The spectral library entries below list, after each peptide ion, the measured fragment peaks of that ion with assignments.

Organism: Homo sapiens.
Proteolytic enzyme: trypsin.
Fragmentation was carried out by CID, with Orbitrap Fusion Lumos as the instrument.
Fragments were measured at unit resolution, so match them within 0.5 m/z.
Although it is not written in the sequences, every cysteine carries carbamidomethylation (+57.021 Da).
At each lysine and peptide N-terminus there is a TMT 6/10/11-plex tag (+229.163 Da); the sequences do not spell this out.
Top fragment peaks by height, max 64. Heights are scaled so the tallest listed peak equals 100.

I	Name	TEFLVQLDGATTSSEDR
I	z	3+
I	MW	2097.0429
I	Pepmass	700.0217
MZ, INTENSITY, assignment
357.19, 7, 
376.24, 15, 
395.94, 42, 
410.30, 22, 
419.15, 11, y3
439.46, 38, 
440.31, 7, 
474.28, 13, 
489.41, 16, 
506.25, 30, y4
530.88, 27, 
554.06, 15, 
554.75, 13, 
567.22, 6, y11-18(2+)
588.48, 10, b8(2+)
593.24, 41, y5
610.66, 28, 
611.37, 23, 
616.89, 34, b9(2+)
631.34, 10, y12-18(2+)
640.21, 10, y12(2+)
645.96, 7, 
652.42, 34, b10(2+)
654.18, 35, 
654.90, 33, 
672.42, 7, 
679.50, 12, 
682.19, 13, 
688.12, 100, 
694.32, 15, y6
720.43, 23, b4
735.44, 13, 
737.59, 6, y14-18(2+)
744.45, 57, b12-18(2+)
788.07, 51, b13-18(2+)
790.46, 35, 
791.48, 30, 
792.49, 8, 
795.33, 28, y7
796.95, 9, b13(2+)
819.51, 31, b5
820.44, 12, b5 iso1
831.58, 13, b14-18(2+)
861.83, 13, 
866.34, 6, y8
877.47, 22, 
878.52, 16, 
879.50, 7, 
905.37, 10, y9-18 or b15(2+)
923.45, 16, y9
947.53, 24, b6
962.33, 7, b16(2+)
971.17, 9, 
972.25, 11, 
1020.45, 9, y10-18
1038.40, 11, y10
1060.53, 6, b7
1107.51, 8, 
1108.56, 9, 
1175.62, 6, b8
1220.65, 11, 
1221.65, 9, 
1307.67, 9, 
1308.65, 13, 
//
Probability correct: 0.99

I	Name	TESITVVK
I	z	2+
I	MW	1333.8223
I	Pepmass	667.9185
MZ, INTENSITY, assignment
230.10, 15, 
331.19, 10, b1
341.05, 12, 
376.20, 89, y1
377.14, 11, y1 iso1
429.07, 31, 
430.02, 47, 
432.24, 11, a2
447.31, 18, 
460.19, 36, b2
475.32, 50, y2
547.27, 32, b3
554.25, 13, 
574.38, 26, y3
575.25, 16, 
589.74, 38, 
591.17, 15, 
592.23, 24, 
597.54, 12, 
598.50, 17, 
632.14, 34, 
635.65, 21, 
636.49, 13, 
637.61, 12, 
638.36, 15, 
640.93, 14, 
642.34, 26, b4-18
643.79, 30, 
644.90, 14, 
646.00, 50, 
647.05, 20, 
649.93, 19, 
652.17, 24, 
656.27, 18, 
658.92, 100, parent-18(2+)
660.16, 21, 
675.43, 39, y4
676.34, 12, y4 iso1
696.70, 10, 
705.13, 12, 
705.82, 11, 
732.45, 15, 
743.42, 15, b5-18
760.38, 13, 
761.42, 27, b5
762.53, 15, b5 iso1
788.52, 17, y5
813.43, 12, 
842.49, 24, b6-18
860.48, 36, b6
875.55, 45, y6
888.38, 18, 
920.48, 13, 
936.39, 16, 
959.46, 59, b7
1004.63, 19, y7
1033.59, 13, 
1105.60, 26, 
1176.62, 49, 
1177.66, 50, 
1178.65, 31, 
1179.62, 33, 
1180.62, 27, 
1206.64, 11, 
//
Probability correct: 0.99

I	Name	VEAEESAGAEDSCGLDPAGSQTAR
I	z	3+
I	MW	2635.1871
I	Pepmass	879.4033
MZ, INTENSITY, assignment
347.15, 5, y3
394.38, 11, y8(2+) or b5(2+)
446.17, 5, 
475.25, 7, y4
501.92, 6, 
533.23, 5, 
537.36, 9, 
562.30, 8, y5
601.44, 8, y6-18
617.10, 5, 
619.28, 28, y6
620.27, 9, y6 iso1
648.22, 6, 
658.31, 7, b4
660.48, 6, y13(2+)
703.03, 19, b12(2+)
766.08, 20, 
769.36, 9, b5-18 or y8-18
770.37, 5, 
774.09, 11, b13-18(2+) or y15-17(2+)
777.28, 8, 
787.40, 100, y8 or b5
788.38, 44, 
802.76, 7, 
811.29, 12, b14(2+)
811.92, 17, 
837.46, 6, y17-18(2+)
846.67, 6, 
847.97, 6, 
859.14, 7, 
867.76, 14, b15(2+)
868.38, 10, 
902.44, 52, y9
903.38, 32, y9 iso1
905.38, 10, 
906.37, 5, 
916.70, 17, 
925.68, 10, y19(2+) or b16(2+)
945.42, 26, b7
946.42, 14, b7 iso1
1000.79, 4, 
1002.48, 7, b8
1003.48, 5, b8 iso1
1009.83, 28, b18(2+)
1038.46, 6, b19(2+)
1063.35, 5, 
1072.56, 16, y11
1073.49, 33, b9
1074.47, 19, b9 iso1
1081.78, 9, b20(2+)
1146.00, 5, 
1196.52, 14, b22(2+)
1202.53, 16, b10
1203.57, 16, 
1222.87, 16, 
1231.88, 8, 
1232.50, 6, y12
1317.52, 7, b11
1318.61, 8, 
1404.57, 5, b12
1405.52, 6, b12 iso1
1735.70, 5, 
1849.68, 6, 
1850.70, 12, 
//
Probability correct: 0.99

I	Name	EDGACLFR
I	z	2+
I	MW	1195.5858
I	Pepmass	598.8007
MZ, INTENSITY, assignment
175.10, 4, y1
190.07, 3, 
230.19, 8, 
305.14, 9, y2-17
320.17, 2, 
322.15, 2, y2
331.23, 6, a1
359.23, 14, b1
376.26, 7, 
377.22, 5, 
381.69, 5, 
392.69, 2, 
402.25, 4, 
418.29, 4, y3-17
435.27, 4, y3
474.25, 89, b2
495.94, 3, 
522.20, 9, 
531.24, 9, b3
542.34, 11, 
544.25, 3, 
553.27, 24, 
562.78, 6, 
565.98, 4, 
566.78, 5, 
574.31, 6, a4
575.80, 3, 
576.99, 6, 
577.96, 12, 
578.94, 2, 
580.85, 5, 
583.06, 3, 
584.01, 3, 
586.92, 8, 
589.05, 2, 
589.94, 27, parent-18(2+)
592.89, 3, 
602.29, 4, b4
666.29, 4, y5
671.36, 12, 
674.56, 3, 
706.27, 3, y6-17
710.27, 3, 
723.34, 100, y6
724.23, 6, y6 iso1
734.32, 4, a5
744.28, 4, b5-18
752.50, 8, 
762.33, 34, b5
784.40, 5, 
820.26, 3, 
821.24, 2, 
838.42, 23, y7
847.39, 6, a6
875.38, 46, b6
967.42, 9, 
994.39, 5, 
1022.46, 29, b7
1038.44, 28, 
1039.43, 26, 
1040.40, 17, 
1041.41, 21, 
1042.43, 16, 
1043.38, 10, 
//
Probability correct: 0.99

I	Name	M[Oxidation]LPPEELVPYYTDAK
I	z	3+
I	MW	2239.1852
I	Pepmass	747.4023
MZ, INTENSITY, assignment
376.26, 17, y1
424.15, 5, 
447.33, 12, y2
471.82, 24, b6(2+)
490.29, 7, b2
525.08, 4, 
528.35, 52, b7(2+)
534.73, 10, y7-18(2+)
543.79, 100, y7(2+)
562.29, 7, y3
563.28, 4, 
577.81, 57, b8(2+)
578.43, 9, 
593.49, 6, y8(2+)
602.13, 4, 
618.17, 4, 
640.31, 10, 
643.40, 5, 
647.28, 4, 
652.31, 5, 
653.28, 4, 
663.34, 12, y4
675.52, 4, 
680.83, 5, 
695.52, 5, 
703.40, 9, 
707.94, 6, b10(2+)
711.40, 11, 
713.23, 6, 
714.63, 15, y10(2+)
715.38, 16, 
716.70, 4, 
717.52, 4, 
718.37, 4, 
720.47, 6, 
721.44, 5, 
723.49, 5, 
724.45, 7, 
726.04, 8, 
727.19, 5, 
729.15, 8, 
729.83, 7, 
730.84, 10, 
731.92, 4, 
735.45, 8, 
738.33, 15, 
781.51, 4, 
789.45, 6, b11(2+)
813.48, 4, b5
826.53, 9, y5
840.15, 6, 
876.57, 5, 
896.68, 4, 
933.03, 10, 
942.53, 21, b6
943.75, 5, 
989.55, 5, y6
1055.57, 10, b7
1068.52, 8, y7-18
1086.51, 79, y7
1087.51, 10, y7 iso1
1118.57, 4, 
1154.62, 78, b8
1155.60, 11, b8 iso1
//
Probability correct: 0.99

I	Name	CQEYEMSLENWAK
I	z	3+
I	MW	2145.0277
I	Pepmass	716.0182
MZ, INTENSITY, assignment
375.19, 1, 
376.28, 27, y1
377.25, 2, y1 iso1
430.15, 2, 
433.32, 1, 
446.40, 2, 
447.35, 51, y2
448.31, 5, y2 iso1
470.24, 2, 
505.31, 2, 
530.37, 2, 
535.71, 3, b6(2+)
570.34, 13, b7-18(2+)
579.37, 6, b7(2+)
595.95, 2, 
626.78, 15, b8-18(2+)
627.44, 4, 
633.43, 12, y3
634.41, 2, y3 iso1
635.72, 4, b8(2+)
647.29, 2, b3
667.49, 4, 
680.03, 17, 
683.81, 2, 
686.03, 17, 
692.03, 2, 
695.30, 2, 
696.22, 3, 
698.37, 4, 
700.27, 8, b9(2+)
700.92, 4, 
704.48, 41, 
707.29, 4, 
710.31, 4, 
730.48, 3, y4-17
747.44, 10, y4
748.36, 3, 
749.03, 2, 
757.45, 7, b10(2+)
786.83, 3, 
810.43, 4, b4
827.75, 3, 
828.47, 1, 
836.48, 5, 
841.62, 4, 
842.44, 2, 
850.53, 100, b11(2+)
859.45, 5, y5-17
863.53, 4, 
876.49, 7, y5
877.52, 16, 
886.08, 28, b12(2+)
907.91, 2, 
939.38, 8, b5
940.32, 2, b5 iso1
964.51, 2, 
1070.42, 8, b6
1071.32, 2, b6 iso1
1139.43, 5, b7-18
1157.36, 4, b7
1270.50, 3, b8
1399.51, 3, b9
1400.50, 1, b9 iso1
1513.53, 1, 
//
Probability correct: 0.99